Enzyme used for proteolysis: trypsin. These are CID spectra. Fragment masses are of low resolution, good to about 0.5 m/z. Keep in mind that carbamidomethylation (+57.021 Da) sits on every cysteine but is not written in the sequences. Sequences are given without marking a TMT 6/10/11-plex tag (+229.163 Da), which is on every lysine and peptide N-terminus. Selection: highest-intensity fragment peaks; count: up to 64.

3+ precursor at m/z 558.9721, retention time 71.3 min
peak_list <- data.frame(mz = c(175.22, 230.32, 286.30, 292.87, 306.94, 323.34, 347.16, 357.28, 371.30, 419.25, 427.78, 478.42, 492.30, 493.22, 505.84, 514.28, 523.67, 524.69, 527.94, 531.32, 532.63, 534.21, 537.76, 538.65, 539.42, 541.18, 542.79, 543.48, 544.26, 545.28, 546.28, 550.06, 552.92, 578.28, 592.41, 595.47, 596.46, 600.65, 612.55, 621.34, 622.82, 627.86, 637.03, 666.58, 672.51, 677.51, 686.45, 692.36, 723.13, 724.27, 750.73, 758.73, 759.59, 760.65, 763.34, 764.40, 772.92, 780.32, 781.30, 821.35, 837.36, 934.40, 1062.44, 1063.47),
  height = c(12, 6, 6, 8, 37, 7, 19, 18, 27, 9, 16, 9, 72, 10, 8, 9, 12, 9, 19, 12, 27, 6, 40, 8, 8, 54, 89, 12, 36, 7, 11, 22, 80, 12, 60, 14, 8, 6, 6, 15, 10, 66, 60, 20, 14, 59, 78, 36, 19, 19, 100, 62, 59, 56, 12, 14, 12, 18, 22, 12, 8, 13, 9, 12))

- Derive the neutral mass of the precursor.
  M = (m/z − 1.00728) × 3 = 1673.894 Da.

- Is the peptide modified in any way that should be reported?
  Nope.

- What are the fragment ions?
    175.22 y1
  492.30 y4
  621.34 y5
  692.36 y6
  347.16 y6++
  821.35 y7
  934.40 y8
  1063.47 y9
  532.63 y9++
  612.55 b3
  306.94 b3++
  371.30 b4++
  427.78 b5++
  527.94 b7++
  592.41 b8++
  627.86 b9++
  677.51 b10++
  750.73 b11++
  837.36 b5-NH3
  552.92 precursor-H2O+++
  493.22 y4 iso1

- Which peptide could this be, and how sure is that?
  {"RPEELEAEAVFR": 0.99}

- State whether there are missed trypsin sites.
  Zero missed sites.